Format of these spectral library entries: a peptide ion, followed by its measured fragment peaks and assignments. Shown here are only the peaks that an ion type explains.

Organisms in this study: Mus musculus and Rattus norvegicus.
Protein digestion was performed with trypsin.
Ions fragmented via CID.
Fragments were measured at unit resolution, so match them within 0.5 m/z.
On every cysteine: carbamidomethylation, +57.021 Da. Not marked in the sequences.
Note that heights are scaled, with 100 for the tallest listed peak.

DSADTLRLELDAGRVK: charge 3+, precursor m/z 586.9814
203.04; 5 <b(2)> | 256.14; 8 <b(3)-H2O> | 265.81; 9 <y(5)^2+> | 379.78; 10 <y(7)^2+> | 389.17; 5 <b(4)> | 459.26; 18 <y(4)> | 490.22; 5 <b(5)> | 519.65; 17 <y(14)^3+>
530.30; 28 <y(5)> | 531.33; 7 <y(5) 13C> | 548.67; 27 <y(15)^3+ or b(10)-H2O^2+> | 635.43; 20 <y(11)^2+> | 645.36; 45 <y(6)> | 646.35; 9 <y(6) 13C> | 686.03; 65 <y(12)^2+> | 734.51; 23 <y(13)-H2O^2+>
743.55; 98 <y(13)^2+> | 758.45; 24 <y(7)> | 770.11; 18 <y(14)-H2O^2+> | 779.05; 100 <y(14)^2+> | 806.96; 8 <b(15)^2+> | 872.45; 5 <b(8)> | 1001.51; 11 <b(9)>
Chance of being right: 0.99